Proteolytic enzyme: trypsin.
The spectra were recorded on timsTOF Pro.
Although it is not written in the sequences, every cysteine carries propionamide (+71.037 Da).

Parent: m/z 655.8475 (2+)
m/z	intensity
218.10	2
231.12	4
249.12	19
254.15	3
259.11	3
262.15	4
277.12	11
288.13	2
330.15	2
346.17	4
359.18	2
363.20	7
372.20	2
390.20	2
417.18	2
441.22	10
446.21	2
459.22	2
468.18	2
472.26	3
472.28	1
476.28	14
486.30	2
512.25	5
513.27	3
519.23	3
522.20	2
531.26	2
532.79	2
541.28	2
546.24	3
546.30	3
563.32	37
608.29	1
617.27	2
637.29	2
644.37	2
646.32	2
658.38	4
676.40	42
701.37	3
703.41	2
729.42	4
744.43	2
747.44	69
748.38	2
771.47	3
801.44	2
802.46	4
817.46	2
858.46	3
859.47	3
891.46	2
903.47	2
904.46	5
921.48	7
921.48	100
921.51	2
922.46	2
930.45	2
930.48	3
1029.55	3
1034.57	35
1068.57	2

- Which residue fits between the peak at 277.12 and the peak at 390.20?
  Gap of 113.08 observed, consistent with residue mass 113.08 for leucine or isoleucine (L/I).

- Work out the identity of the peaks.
  262.15: y2+ +SR, 363.20: y3+ +T, 476.28: y4+ +I, 563.32: y5+ +S, 676.40: y6+ +L, 747.44: y7+ +A, 921.48: y8+ +C, 1034.57: y9+ +I, 277.12: b2+ +EF, 390.20: b3+ +I, 346.17: y3-NH3+, 546.30: y5-NH3+, 658.38: y6-H2O+, 729.42: y7-H2O+, 903.47: y8-H2O+, 904.46: y8-NH3+, 259.11: b2-H2O+, 372.20: b3-H2O+, 546.24: b4-H2O+, 617.27: b5-H2O+, 930.48: b8-H2O+, 249.12: a2+, 446.21: int. CALS, 472.26: int. ICAL

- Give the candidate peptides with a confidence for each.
  EFICALSITSR
Confidence: firm
Other possibilities: none close